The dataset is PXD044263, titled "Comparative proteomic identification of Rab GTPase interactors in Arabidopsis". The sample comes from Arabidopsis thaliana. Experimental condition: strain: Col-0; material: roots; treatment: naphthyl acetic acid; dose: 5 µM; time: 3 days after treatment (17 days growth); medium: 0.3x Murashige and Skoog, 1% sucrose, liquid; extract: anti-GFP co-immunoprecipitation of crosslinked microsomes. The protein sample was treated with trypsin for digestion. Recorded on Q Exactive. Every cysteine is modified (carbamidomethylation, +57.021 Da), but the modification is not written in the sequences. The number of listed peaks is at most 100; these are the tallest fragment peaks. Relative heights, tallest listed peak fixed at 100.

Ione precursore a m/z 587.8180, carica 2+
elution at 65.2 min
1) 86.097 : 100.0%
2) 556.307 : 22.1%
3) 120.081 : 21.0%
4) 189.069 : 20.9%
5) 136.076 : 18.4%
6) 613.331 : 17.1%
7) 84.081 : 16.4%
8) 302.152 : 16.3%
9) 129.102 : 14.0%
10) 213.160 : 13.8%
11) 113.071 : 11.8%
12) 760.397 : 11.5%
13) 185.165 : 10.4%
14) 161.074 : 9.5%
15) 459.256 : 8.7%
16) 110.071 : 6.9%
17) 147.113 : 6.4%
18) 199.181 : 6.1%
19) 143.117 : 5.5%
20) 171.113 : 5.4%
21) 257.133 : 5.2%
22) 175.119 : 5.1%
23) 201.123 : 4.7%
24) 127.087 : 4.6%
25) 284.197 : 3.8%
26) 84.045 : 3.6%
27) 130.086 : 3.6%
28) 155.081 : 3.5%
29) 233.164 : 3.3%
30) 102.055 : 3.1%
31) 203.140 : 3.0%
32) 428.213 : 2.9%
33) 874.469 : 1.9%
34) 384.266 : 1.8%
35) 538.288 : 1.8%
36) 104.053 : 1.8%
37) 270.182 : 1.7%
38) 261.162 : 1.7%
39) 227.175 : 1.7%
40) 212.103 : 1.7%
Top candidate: GMLLFGPPGTGK, very high, 99%
PTMs: none
Elemental formula: C54H87N13O14S
Theoretical neutral mass: 1173.6216 Da
Mass error: -0.1 ppm
Matched intensity: 72%
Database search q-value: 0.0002
Measured neutral mass: 1173.621 Da
Order not fixed by the main ion series: G1-M2, P8-G11
Fragment annotation: 84.08 (Imm-K-NH3) | 86.10 (Imm-L/I) | 104.05 (Imm-M) | 120.08 (Imm-F) | 127.09 (int. GP-CO) | 129.10 (y1-H2O) | 130.09 (y1-NH3) | 147.11 (y1) | 155.08 (int. GP) | 161.07 (a2) | 189.07 (b2) | 199.18 (int. LL-CO) | 227.18 (int. LL) | 233.16 (int. LF-CO) | 261.16 (int. LF) | 302.15 (b3) | 459.26 (y5) | 556.31 (y6) | 613.33 (y7) | 760.40 (y8)